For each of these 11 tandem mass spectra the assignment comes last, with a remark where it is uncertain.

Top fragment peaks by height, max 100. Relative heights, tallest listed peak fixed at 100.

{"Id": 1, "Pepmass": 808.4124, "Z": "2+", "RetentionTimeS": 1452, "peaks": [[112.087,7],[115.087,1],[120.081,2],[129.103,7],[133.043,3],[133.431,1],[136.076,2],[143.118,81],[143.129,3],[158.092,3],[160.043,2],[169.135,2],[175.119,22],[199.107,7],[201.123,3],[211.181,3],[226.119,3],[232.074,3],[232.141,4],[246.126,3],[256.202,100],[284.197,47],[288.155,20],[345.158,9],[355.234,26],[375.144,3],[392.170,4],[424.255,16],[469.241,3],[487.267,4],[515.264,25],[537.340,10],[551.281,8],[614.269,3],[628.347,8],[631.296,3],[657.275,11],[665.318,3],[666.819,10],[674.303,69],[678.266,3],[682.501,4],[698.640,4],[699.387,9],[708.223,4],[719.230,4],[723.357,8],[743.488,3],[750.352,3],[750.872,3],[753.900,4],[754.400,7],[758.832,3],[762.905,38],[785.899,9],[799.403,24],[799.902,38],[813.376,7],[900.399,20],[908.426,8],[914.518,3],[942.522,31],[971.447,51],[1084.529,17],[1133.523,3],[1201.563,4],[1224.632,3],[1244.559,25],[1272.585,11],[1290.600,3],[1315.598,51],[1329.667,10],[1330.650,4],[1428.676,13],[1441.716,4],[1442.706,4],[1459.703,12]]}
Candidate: (cam)-LLAC(cam)IASRPGQC(cam)GR
Conf.: highly likely, 90%
Modifications: carbamidomethylation on the N-terminus, carbamidomethylation on C4 and carbamidomethylation on C12
Error: +1.2 ppm
From protein: Small ribosomal subunit protein eS8 (RPS8, P62241)
Fragment assignments: 175.119 (y1), 232.141 (y2), 392.170 (y3), 674.303 (y6), 551.281 (y10^2+), 631.296 (y11^2+), 666.819 (y12^2+), 723.357 (y13^2+), 284.197 (b2), 355.234 (b3), 515.264 (b4), 628.347 (b5), 699.387 (b6), 942.522 (b8), 1441.716 (b13), 158.092 (y1-17), 375.144 (y3-17), 657.275 (y6-17), 813.376 (y7-17), 900.399 (y8-17), 971.447 (y9-17), 1084.529 (y10-17), 1244.559 (y11-17), 1315.598 (y12-17), 1428.676 (y13-17), 143.118 (a1), 256.202 (a2), 487.267 (a4), 914.518 (a8), 799.403 (p-18^2+), 799.902 (p-17^2+), 232.074 (internal AC(cam)), 345.158 (internal LAC(cam)), 112.087 (immonium R-17), 133.043 (immonium C(cam))

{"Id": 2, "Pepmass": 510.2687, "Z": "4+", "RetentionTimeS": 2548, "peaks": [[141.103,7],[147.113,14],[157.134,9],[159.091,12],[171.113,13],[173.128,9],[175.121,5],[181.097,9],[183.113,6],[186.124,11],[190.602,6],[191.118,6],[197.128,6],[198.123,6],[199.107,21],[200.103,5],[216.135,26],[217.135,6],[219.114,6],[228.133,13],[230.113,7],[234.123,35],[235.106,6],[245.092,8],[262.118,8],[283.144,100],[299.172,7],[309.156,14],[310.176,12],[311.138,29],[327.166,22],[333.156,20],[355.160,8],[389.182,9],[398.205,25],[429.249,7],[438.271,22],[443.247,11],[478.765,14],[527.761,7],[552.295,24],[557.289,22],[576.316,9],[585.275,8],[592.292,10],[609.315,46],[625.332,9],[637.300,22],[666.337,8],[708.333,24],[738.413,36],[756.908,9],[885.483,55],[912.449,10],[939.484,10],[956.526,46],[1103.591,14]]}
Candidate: YFPTQALNFAFK(cam)DKYK
Conf.: about even, 45%
Not ruled out: YFPTQALNFAFKD(cam)KYK - less likely, 25%
Same sequence; the site is what is uncertain.
Fragment assignments under the best match: 147.113 (y1), 310.176 (y2), 438.271 (y3), 738.413 (y5), 885.483 (y6), 443.247 (y6^2+), 956.526 (y7), 478.765 (y7^2+), 1103.591 (y8), 552.295 (y8^2+), 609.315 (y9^2+), 311.138 (b2), 637.300 (b5), 708.333 (b6), 939.484 (y7-17), 756.908 (y12-17^2+), 283.144 (a2), 171.113 (internal PT-28), 181.097 (internal PT-18), 191.118 (internal FA-28), 199.107 (internal PT), 200.103 (internal QA), 219.114 (internal FA), 228.133 (internal LN), 230.113 (internal TQ), 234.123 (internal NF-28), 262.118 (internal NF), 299.172 (internal ALN), 309.156 (internal PTQ-18), 327.166 (internal PTQ), 333.156 (internal NFA), 398.205 (internal PTQA), 429.249 (internal K(cam)DK), 576.316 (internal FK(cam)DK), 625.332 (internal PTQALN)

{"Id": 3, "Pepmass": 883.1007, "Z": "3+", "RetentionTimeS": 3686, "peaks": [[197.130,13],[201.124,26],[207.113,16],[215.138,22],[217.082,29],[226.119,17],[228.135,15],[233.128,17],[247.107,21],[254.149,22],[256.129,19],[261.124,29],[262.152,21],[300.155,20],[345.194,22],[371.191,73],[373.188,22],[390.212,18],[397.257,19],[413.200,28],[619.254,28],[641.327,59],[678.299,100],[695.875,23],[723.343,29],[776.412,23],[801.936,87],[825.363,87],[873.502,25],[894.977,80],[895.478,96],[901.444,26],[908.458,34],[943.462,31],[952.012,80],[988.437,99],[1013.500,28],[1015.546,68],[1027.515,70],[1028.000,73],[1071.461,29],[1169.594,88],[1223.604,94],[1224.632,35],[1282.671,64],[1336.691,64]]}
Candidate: TDITYPAGFMDVISIDK(cam)TGENFR
Conf.: less likely, 35%
Fragment assignments: 723.343 (y6), 908.458 (y7), 1223.604 (y10), 1336.691 (y11), 943.462 (y16^2+), 1027.515 (y18^2+), 217.082 (b2), 1013.500 (b18^2+), 413.200 (b4-18), 226.119 (internal PAG), 373.188 (internal PAGF), 619.254 (internal PAGFMD)

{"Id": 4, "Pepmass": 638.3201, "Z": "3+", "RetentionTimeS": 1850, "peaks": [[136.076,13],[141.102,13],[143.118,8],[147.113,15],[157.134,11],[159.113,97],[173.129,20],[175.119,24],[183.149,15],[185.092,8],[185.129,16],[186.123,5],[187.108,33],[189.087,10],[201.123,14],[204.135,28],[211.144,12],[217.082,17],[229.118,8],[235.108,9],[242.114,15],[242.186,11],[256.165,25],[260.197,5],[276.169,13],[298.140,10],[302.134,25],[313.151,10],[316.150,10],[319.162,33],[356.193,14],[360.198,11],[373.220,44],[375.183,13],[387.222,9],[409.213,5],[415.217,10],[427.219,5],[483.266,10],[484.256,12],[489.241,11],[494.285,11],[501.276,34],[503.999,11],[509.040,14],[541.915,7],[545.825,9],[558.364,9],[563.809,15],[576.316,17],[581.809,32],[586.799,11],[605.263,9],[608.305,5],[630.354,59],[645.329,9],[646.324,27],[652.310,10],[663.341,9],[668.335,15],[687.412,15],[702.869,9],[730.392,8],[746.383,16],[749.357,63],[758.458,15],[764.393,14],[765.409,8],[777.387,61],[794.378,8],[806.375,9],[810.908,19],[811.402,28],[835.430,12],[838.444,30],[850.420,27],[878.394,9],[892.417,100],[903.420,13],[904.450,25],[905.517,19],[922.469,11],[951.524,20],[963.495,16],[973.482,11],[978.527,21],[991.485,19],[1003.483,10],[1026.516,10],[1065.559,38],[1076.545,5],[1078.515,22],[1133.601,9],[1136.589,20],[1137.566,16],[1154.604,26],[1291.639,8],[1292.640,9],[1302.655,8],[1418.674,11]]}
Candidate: (cam)-KYGGISTASVDFEQPTR
Conf.: about even, 55%
Not ruled out: K(cam)YGGISTASVDFEQPTR - less likely, 20%
Same sequence; the site is what is uncertain.
Fragment assignments under the best match: 175.119 (y1), 276.169 (y2), 373.220 (y3), 501.276 (y4), 777.387 (y6), 892.417 (y7), 991.485 (y8), 1078.515 (y9), 186.123 (b1), 576.316 (b5), 663.341 (b6), 764.393 (b7), 835.430 (b8), 922.469 (b9), 356.193 (y3-17), 483.266 (y4-18), 484.256 (y4-17), 973.482 (y8-18), 645.329 (b6-18), 646.324 (b6-17), 746.383 (b7-18), 409.213 (b8-18^2+), 904.450 (b9-18), 302.134 (internal SVD), 136.076 (immonium Y)

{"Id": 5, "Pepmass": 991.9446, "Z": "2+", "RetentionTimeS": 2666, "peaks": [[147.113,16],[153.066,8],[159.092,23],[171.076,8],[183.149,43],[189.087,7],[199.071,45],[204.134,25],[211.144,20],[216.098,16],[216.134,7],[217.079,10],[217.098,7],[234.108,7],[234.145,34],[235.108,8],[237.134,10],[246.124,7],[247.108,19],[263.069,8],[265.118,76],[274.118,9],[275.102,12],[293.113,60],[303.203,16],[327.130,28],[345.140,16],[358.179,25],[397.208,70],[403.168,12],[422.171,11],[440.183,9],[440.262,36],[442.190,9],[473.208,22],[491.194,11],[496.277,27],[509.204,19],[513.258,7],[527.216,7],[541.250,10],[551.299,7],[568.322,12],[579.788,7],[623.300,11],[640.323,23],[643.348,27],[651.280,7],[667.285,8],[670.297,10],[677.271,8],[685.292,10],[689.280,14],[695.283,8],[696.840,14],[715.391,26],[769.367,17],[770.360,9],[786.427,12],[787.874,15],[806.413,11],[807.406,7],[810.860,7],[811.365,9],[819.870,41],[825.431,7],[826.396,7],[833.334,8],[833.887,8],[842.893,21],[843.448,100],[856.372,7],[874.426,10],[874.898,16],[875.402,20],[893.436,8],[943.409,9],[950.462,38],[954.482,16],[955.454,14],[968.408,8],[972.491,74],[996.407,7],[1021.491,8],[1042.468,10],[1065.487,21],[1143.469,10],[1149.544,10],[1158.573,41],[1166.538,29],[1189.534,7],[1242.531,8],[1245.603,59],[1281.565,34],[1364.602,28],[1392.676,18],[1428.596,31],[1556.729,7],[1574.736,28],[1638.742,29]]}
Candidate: unidentified

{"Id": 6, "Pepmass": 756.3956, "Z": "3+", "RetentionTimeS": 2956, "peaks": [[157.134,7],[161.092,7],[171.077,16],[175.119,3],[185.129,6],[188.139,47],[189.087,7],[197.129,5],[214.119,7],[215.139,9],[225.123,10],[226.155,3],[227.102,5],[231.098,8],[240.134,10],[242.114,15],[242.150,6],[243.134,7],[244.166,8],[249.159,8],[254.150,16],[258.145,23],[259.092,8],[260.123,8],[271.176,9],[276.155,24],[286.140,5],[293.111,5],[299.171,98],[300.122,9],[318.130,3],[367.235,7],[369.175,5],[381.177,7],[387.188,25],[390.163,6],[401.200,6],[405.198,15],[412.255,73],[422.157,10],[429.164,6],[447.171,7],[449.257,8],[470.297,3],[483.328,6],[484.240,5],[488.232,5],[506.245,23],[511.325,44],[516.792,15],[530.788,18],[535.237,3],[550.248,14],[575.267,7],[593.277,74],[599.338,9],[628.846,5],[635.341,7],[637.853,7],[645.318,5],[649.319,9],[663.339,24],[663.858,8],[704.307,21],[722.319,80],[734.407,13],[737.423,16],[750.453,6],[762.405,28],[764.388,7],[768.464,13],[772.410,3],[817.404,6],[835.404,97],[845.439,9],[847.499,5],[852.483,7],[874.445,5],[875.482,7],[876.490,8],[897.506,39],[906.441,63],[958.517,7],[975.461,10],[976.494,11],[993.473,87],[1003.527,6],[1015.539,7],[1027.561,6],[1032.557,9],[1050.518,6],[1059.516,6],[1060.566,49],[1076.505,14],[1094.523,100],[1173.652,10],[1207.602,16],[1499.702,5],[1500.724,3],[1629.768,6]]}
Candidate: (cam)-LQLVKEEYITSALESTEEK
Conf.: more likely than not, 75%
Fragment assignments: 276.155 (y2), 405.198 (y3), 506.245 (y4), 593.277 (y5), 722.319 (y6), 835.404 (y7), 906.441 (y8), 993.473 (y9), 1094.523 (y10), 1207.602 (y11), 1499.702 (y13), 299.171 (b2), 412.255 (b3), 511.325 (b4), 768.464 (b6), 897.506 (b7), 449.257 (b7^2+), 1060.566 (b8), 530.788 (b8^2+), 1173.652 (b9), 637.853 (b10^2+), 258.145 (y2-18), 387.188 (y3-18), 488.232 (y4-18), 575.267 (y5-18), 704.307 (y6-18), 975.461 (y9-18), 1076.505 (y10-18), 976.494 (y17-17^2+), 750.453 (b6-18), 628.846 (b10-18^2+), 271.176 (a2), 483.328 (a4), 157.134 (internal AL-28), 161.092 (internal TS-28), 171.077 (internal TS-18), 185.129 (internal AL), 189.087 (internal TS), 197.129 (internal IT-18), 215.139 (internal IT), 225.123 (internal LE-18), 231.098 (internal TE), 242.114 (internal TSA-18), 242.150 (internal QL), 243.134 (internal LE), 259.092 (internal EE), 260.123 (internal TSA), 293.111 (internal EY), 318.130 (internal EST), 401.200 (internal SALE), 422.157 (internal EEY), 447.171 (internal ESTE), 470.297 (internal LVKE), 535.237 (internal EEYI), 550.248 (internal KEEY)

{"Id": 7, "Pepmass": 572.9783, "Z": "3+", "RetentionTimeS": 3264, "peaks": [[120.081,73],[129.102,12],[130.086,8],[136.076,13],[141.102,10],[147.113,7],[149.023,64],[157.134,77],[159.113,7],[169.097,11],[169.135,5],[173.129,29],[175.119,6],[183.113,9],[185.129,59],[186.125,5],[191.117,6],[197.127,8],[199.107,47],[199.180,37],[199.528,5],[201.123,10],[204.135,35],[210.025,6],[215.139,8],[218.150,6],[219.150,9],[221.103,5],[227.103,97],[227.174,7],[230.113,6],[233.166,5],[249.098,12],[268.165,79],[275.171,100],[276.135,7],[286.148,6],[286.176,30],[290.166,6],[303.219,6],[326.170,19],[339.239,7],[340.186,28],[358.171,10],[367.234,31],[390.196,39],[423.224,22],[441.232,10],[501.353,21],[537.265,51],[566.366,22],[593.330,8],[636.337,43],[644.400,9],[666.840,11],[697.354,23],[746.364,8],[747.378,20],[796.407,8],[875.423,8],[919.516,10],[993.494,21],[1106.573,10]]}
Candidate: ALTVPELTQQVFD(cam)AK
Conf.: more likely than not, 65%
Not ruled out: ALTVPELTQQVFDAK(cam) - less likely, 5%
Same sequence; the site is what is uncertain.
Fragment assignments under the best match: 147.113 (y1), 218.150 (y2), 390.196 (y3), 537.265 (y4), 636.337 (y5), 993.494 (y8), 1106.573 (y9), 666.840 (y11^2+), 185.129 (b2), 286.176 (b3), 129.102 (y1-18), 130.086 (y1-17), 201.123 (y2-17), 747.378 (y6-17), 875.423 (y7-17), 268.165 (b3-18), 367.234 (b4-18), 593.330 (b6-18), 157.134 (a2), 169.135 (internal VP-28), 197.127 (internal VP), 199.107 (internal PE-28), 215.139 (internal LT), 227.103 (internal PE), 230.113 (internal TQ), 326.170 (internal VPE), 340.186 (internal PEL), 358.171 (internal TQQ), 441.232 (internal PELT), 697.354 (internal PELTQQ), 120.081 (immonium F)

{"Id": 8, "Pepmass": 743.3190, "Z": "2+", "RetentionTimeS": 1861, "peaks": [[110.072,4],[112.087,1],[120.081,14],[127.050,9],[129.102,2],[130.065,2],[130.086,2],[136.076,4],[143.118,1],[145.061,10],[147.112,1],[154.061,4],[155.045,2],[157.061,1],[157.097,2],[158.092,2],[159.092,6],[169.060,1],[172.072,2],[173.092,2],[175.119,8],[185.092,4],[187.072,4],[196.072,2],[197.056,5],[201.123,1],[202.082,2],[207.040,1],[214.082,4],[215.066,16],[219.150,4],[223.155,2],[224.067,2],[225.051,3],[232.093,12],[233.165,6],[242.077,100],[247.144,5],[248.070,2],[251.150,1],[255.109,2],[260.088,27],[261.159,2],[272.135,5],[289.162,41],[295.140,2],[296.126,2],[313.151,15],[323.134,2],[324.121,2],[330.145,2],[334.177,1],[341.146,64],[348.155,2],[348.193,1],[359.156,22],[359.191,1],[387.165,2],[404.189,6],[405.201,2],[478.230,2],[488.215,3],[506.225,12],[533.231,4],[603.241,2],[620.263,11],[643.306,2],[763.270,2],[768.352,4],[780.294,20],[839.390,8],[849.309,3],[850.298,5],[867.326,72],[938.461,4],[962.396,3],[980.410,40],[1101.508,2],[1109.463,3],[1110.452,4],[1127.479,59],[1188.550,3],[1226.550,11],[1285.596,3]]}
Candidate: (cam)-DSVFLSC(cam)SEDNR
Conf.: about even, 55%
Not ruled out: D(cam)SVFLSC(cam)SEDNR - less likely, 15%
Same sequence; the site is what is uncertain.
Fragment assignments under the best match: 175.119 (y1), 289.162 (y2), 404.189 (y3), 533.231 (y4), 620.263 (y5), 780.294 (y6), 867.326 (y7), 980.410 (y8), 1127.479 (y9), 1226.550 (y10), 260.088 (b2), 359.156 (b3), 506.225 (b4), 158.092 (y1-17), 272.135 (y2-17), 387.165 (y3-17), 603.241 (y5-17), 763.270 (y6-17), 849.309 (y7-18), 850.298 (y7-17), 962.396 (y8-18), 1109.463 (y9-18), 1110.452 (y9-17), 242.077 (b2-18), 341.146 (b3-18), 488.215 (b4-18), 145.061 (a1), 232.093 (a2), 478.230 (a4), 201.123 (internal LS), 219.150 (internal VF-28), 233.165 (internal FL-28), 247.144 (internal VF), 248.070 (internal SC(cam)), 261.159 (internal FL), 334.177 (internal SVF), 348.193 (internal FLS), 112.087 (immonium R-17), 120.081 (immonium F)

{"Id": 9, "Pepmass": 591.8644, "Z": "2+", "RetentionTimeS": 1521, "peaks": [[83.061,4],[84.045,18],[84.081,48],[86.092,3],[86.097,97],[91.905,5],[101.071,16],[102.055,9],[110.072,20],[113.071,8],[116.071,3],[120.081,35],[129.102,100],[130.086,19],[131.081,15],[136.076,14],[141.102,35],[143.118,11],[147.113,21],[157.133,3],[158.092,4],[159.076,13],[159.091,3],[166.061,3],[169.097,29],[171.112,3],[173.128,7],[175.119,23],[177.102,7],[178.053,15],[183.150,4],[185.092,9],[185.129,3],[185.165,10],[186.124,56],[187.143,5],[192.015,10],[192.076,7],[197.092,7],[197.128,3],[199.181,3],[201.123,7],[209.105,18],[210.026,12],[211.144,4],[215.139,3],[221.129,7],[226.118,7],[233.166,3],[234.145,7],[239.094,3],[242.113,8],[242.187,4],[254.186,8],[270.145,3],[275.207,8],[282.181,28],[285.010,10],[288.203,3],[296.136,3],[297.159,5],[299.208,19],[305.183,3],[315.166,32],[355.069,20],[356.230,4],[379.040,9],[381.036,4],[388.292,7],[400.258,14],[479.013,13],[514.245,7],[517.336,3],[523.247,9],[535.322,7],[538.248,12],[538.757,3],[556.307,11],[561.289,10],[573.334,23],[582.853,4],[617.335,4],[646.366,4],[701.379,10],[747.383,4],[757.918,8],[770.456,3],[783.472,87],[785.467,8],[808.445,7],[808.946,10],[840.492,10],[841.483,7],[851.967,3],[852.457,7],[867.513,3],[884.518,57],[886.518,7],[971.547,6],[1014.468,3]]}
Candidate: IK(cam)TPIPTSLR
Conf.: more likely than not, 65%
Fragment assignments: 175.119 (y1), 288.203 (y2), 573.334 (y5), 783.472 (y7), 884.518 (y8), 535.322 (y9^2+), 299.208 (b2), 400.258 (b3), 158.092 (y1-17), 556.307 (y5-17), 282.181 (b2-17), 582.853 (p-18^2+), 86.097 (immonium L/I)

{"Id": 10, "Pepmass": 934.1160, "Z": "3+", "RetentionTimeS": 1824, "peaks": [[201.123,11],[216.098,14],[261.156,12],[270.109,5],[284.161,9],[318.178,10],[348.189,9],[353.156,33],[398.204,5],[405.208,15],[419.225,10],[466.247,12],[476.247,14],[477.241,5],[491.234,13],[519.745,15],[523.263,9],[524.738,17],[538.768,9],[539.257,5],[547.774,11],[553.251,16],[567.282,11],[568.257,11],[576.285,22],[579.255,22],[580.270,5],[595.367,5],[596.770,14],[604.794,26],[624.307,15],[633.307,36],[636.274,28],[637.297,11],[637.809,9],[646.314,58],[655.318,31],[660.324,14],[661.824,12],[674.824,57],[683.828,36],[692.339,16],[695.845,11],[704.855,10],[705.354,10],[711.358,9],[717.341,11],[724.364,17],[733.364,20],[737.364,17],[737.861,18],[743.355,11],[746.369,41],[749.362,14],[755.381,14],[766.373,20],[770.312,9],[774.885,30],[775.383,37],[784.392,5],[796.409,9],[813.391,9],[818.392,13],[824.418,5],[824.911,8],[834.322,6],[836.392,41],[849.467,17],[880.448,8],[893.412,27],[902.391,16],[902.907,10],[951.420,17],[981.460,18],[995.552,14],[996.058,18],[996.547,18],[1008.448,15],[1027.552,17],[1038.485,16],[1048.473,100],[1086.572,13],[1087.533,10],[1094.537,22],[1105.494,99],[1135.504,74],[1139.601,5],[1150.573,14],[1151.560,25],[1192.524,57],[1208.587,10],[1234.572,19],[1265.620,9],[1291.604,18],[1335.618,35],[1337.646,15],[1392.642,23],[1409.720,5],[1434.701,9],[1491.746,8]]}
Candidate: not identified

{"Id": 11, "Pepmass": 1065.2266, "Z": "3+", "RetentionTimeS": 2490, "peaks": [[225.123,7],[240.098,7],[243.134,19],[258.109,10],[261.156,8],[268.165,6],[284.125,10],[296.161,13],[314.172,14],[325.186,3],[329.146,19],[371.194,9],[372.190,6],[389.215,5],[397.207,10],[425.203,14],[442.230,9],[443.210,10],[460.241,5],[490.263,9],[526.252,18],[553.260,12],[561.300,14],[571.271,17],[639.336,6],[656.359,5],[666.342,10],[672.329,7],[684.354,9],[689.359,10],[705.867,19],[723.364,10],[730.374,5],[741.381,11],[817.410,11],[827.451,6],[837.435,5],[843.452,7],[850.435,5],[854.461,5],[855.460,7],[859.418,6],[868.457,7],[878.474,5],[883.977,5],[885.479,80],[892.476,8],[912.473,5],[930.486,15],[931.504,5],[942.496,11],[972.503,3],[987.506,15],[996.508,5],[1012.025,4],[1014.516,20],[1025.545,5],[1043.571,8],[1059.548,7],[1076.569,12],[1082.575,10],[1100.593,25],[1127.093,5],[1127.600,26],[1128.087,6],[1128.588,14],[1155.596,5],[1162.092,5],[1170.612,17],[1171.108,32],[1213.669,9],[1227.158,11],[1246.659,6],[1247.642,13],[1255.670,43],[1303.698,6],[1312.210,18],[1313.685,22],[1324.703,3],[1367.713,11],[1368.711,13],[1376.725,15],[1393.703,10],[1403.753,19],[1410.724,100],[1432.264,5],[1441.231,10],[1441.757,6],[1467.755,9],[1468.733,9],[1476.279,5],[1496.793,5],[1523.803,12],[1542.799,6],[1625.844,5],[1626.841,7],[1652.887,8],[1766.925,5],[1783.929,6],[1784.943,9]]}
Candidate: ELAEQLGLSTGEKEK(cam)LPGELEPVQATQNK
Conf.: less likely, 25%
Not ruled out: ELAEQLGLSTGEK(cam)EKLPGELEPVQATQNK - less likely, 20%; ELAEQLGLSTGEKE(cam)KLPGELEPVQATQNK - less likely, 10%; ELAEQLGLSTGE(cam)KEKLPGELEPVQATQNK - less likely, 10%
Same sequence; the site is what is uncertain.
Fragment assignments under the best match: 261.156 (y2), 389.215 (y3), 490.263 (y4), 561.300 (y5), 689.359 (y6), 885.479 (y8), 1014.516 (y9), 1127.600 (y10), 1313.685 (y12), 1410.724 (y13), 705.867 (y13^2+), 1523.803 (y14), 1076.569 (y19^2+), 1127.093 (y20^2+), 1170.612 (y21^2+), 1227.158 (y22^2+), 1255.670 (y23^2+), 1312.210 (y24^2+), 1476.279 (y27^2+), 243.134 (b2), 314.172 (b3), 443.210 (b4), 571.271 (b5), 684.354 (b6), 741.381 (b7), 854.461 (b8), 1783.929 (b16), 892.476 (b16^2+), 372.190 (y3-17), 672.329 (y6-17), 868.457 (y8-17), 996.508 (y9-18), 1393.703 (y13-17), 1162.092 (y21-17^2+), 1246.659 (y23-18^2+), 1303.698 (y24-17^2+), 1367.713 (y25-17^2+), 1432.264 (y26-17^2+), 225.123 (b2-18), 296.161 (b3-18), 425.203 (b4-18), 553.260 (b5-18), 666.342 (b6-18), 723.364 (b7-18), 837.435 (b8-17), 1467.755 (b14-18), 1468.733 (b14-17), 1766.925 (b16-17), 883.977 (b16-17^2+), 656.359 (a6), 1059.548 (p-17^3+), 240.098 (internal EQ-18), 258.109 (internal EQ), 268.165 (internal LPG), 284.125 (internal PGE), 325.186 (internal PVQ), 329.146 (internal AEQ), 371.194 (internal EQL), 397.207 (internal LPGE), 442.230 (internal LAEQ), 526.252 (internal PGELE), 1171.108 (y21^2+ 13C), 1784.943 (b16 13C)

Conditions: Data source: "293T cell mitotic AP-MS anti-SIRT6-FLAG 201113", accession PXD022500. The sample derives from Homo sapiens. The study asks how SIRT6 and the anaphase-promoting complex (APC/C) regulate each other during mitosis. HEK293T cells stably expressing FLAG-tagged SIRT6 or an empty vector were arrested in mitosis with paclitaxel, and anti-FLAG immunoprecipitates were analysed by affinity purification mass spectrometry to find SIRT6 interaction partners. Experimental condition: strain: HEK293T; material: cells; treatment: paclitaxel (mitotic arrest); time: mitosis; medium: DMEM with 10% fetal bovine serum; extract: anti-FLAG immunoprecipitation, in-gel digest. Digested with trypsin. Measured on Q Exactive HF (HCD).